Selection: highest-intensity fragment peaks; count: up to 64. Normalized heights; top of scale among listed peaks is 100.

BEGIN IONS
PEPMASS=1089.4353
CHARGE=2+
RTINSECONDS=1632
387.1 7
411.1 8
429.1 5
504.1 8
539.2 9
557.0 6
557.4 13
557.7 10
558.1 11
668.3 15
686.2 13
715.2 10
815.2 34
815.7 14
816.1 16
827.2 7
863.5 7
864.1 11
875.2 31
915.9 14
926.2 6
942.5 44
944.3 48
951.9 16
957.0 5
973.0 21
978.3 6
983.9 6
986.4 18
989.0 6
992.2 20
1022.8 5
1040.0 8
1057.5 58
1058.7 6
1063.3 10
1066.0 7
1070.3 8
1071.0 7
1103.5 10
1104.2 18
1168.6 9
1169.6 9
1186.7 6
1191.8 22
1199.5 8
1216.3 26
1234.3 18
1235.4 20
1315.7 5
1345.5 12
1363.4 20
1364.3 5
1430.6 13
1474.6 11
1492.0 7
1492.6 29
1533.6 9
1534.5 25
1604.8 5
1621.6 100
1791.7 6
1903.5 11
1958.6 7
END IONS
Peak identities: 557.4 y6 | 686.2 y7 +E | 815.2 y8 +E | 944.3 y9 +E | 1057.5 y10 +L | 1186.7 y11 +E | 1315.7 y12 +E | 1430.6 y13 +D | 1533.6 y14 +C | 1791.7 y16 +EE | 387.1 b3 +EEQ | 992.2 b8 | 1234.3 b10 +EL | 1363.4 b11 +E | 1492.6 b12 +E | 1621.6 b13 +E | 539.2 y6-H2O | 668.3 y7-H2O | 926.2 y9-H2O | 1104.2 b9-NH3 | 1216.3 b10-H2O | 1345.5 b11-H2O | 1058.7 y10 isotope | 1364.3 b11 isotope
Candidate: EEQEECDEELEEEPGQGAK (prob. 0.99)
Bond coverage: 10 of 18; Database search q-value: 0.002; Protein match: Band 4.1-like protein 2 (Epb41l2, O70318); Location: 751-769; Protein's organism: Mus musculus; Stretches of unproven order: E1-Q3, P14-K19

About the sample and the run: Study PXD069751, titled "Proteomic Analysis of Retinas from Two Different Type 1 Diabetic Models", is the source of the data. The sample originates from Mus musculus. Proteins were proteolysed with trypsin. Mass spectrometer Orbitrap Eclipse, fragmentation CID. Fragment masses are of low resolution, good to about 0.5 m/z.